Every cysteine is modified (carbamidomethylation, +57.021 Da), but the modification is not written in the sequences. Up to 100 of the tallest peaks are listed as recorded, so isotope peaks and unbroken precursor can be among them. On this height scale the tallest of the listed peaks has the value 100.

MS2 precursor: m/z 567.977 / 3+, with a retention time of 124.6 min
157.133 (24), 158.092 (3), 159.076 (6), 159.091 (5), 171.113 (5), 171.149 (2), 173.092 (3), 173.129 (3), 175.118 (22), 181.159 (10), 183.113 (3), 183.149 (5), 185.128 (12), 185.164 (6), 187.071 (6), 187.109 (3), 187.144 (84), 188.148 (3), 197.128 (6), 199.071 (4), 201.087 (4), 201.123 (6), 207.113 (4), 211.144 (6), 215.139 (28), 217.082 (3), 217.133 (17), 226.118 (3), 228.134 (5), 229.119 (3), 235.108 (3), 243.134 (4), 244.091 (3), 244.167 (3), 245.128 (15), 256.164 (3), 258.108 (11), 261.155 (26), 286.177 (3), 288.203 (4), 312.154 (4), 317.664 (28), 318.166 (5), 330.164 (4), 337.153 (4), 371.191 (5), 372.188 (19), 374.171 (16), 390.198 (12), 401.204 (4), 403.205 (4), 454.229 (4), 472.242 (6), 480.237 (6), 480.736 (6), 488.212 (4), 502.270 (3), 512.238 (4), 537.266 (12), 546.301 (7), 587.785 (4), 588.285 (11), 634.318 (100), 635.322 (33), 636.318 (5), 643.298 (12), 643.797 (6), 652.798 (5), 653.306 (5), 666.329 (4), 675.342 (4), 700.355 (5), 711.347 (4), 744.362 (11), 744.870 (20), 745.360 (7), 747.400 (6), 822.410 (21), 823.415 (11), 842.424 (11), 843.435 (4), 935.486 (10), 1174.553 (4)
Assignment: AALDTLGAELLPFENK
Probability correct: 90%
Lower-ranked matches: none
Chemical formula: C77H124N18O25; Matched intensity: 38%; Bond coverage: 9 of 15; Protein: Uncharacterized protein (SPO1769, Q5LSJ9); Measured neutral mass: 1700.909 Da; Residues the ladder does not order: A1-L3, L6-E9, N15-K16
Peak identities:
261.155: y2
390.198: y3
537.266: y4
634.318: y5
317.664: y5++
747.400: y6
256.164: b3
371.191: b4
472.242: b5
842.424: b9
372.188: y3-H2O
454.229: b5-H2O
258.108: int GAE
312.154: int LDT-H2O
330.164: int LDT
374.171: int PFE
401.204: int ALDT
488.212: int PFEN
318.166: y5++ iso1
635.322: y5 iso1

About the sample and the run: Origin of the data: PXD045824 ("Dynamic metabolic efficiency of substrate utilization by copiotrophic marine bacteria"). Organisms in this study: Alteromonas macleodii and Ruegeria pomeroyi DSS-3. Conditions of this sample: strain: DSS-3; material: cells; medium: acetate. Digested with trypsin. The data come from Orbitrap Fusion.